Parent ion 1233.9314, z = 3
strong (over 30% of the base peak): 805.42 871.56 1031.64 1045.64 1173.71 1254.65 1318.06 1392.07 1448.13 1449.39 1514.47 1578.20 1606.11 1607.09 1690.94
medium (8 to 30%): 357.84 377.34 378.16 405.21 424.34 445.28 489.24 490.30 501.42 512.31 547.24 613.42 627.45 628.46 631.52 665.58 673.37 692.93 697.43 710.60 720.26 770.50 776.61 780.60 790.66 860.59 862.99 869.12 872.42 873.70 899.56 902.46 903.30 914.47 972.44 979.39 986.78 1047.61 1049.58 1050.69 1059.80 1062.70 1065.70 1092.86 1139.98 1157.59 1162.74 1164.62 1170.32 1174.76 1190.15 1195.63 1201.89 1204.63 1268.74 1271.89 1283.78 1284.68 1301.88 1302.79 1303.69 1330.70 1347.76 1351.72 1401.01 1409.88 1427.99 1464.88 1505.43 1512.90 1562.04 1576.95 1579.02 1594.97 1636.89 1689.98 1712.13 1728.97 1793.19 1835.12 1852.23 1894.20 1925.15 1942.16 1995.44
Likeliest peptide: FNDLGEENFQGLVLIAFSQYLQQC[Propionamide]PFDEHVK
Estimated confidence: good, 90%
PTMs: propionamide on C24
Formula: C169H247N41O51S
Calculated monoisotopic mass: 3698.7715 Da
Mass error: +0.2 ppm
Explained intensity: 31%
Measured neutral mass: 3698.772 Da
Fragment matches:
| m/z | ion |
|---|---|
| 377.34 | b3 |
| 512.31 | y4 |
| 627.45 | y5 |
| 805.42 | b7 |
| 871.56 | y7 |
| 872.42 | y7 13C |
| 902.46 | b8-NH3 |
| 1045.64 | y8 |
| 1049.58 | b9-NH3 |
| 1173.71 | y9 |
| 1174.76 | y9 13C |
| 1284.68 | y10-NH3 |
| 1318.06 | y22++ |
| 1347.76 | b12-NH3 |
| 1448.13 | y24++ |
| 1512.90 | y25++ |
| 1576.95 | b14 |
| 1594.97 | b27++ |
| 1606.11 | y27++ |
| 1689.98 | b15 |

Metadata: Origin (species): Ovis aries. The sample: strain: Ile-de-France; material: granulosa cells from preovulatory follicles; fraction: gel band 2. Proteins were proteolysed with trypsin. Tandem mass spectra were obtained on LTQ Orbitrap Velos. MS2 resolution: low (0.5 m/z tolerance).